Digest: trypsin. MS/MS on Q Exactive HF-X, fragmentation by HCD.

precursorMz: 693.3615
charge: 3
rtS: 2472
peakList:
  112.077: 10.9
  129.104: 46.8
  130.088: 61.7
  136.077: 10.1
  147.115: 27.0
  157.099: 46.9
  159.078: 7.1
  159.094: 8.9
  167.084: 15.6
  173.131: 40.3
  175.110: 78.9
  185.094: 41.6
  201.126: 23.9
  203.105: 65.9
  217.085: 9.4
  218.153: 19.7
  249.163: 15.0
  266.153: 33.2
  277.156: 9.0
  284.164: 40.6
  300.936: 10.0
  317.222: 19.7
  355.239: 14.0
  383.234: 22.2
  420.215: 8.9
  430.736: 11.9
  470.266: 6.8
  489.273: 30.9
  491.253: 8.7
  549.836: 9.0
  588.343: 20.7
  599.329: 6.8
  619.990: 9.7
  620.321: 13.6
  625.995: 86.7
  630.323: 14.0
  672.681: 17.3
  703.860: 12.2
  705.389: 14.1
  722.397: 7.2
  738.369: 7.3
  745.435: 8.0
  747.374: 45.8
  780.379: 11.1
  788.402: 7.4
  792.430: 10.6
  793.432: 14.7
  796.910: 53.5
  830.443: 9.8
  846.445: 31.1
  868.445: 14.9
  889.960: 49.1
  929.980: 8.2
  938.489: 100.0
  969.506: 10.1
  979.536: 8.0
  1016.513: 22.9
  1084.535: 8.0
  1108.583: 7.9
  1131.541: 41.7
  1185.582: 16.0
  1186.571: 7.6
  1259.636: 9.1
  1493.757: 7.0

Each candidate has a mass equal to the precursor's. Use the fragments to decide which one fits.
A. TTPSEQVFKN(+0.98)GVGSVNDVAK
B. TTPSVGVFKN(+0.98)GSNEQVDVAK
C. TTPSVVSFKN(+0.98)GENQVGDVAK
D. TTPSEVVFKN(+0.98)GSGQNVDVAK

Choose C, TTPSVVSFKN(+0.98)GENQVGDVAK. The counts of b and y ions that match are 7 for A, 9 for B, 17 for C and 8 for D.

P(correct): 0.99
Peak labels: 938.489: y18^2, 625.995: y18^3, 175.110: a2, 203.105: b2, 130.088: y1-NH3, 796.910: y15^2, 889.960: y17^2, 157.099: int(VG), 129.104: y1-H2O, 747.374: y14^2, 1131.541: y11, 185.094: b2-H2O, 284.164: int(PSV), 266.153: int(PSV-H2O), 846.445: y16^2, 489.273: y5, 147.115: y1, 201.126: y2-NH3, 1016.513: y10, 383.234: int(PSVV), 588.343: y6, 218.153: y2, 317.222: y3, 630.323: y12^2, 703.860: y13^2, 830.443: y8, 1259.636: y12, 929.980: y18-NH3^2, 788.402: y15-NH3^2, 738.369: y14-H2O^2, 470.266: int(PSVVS)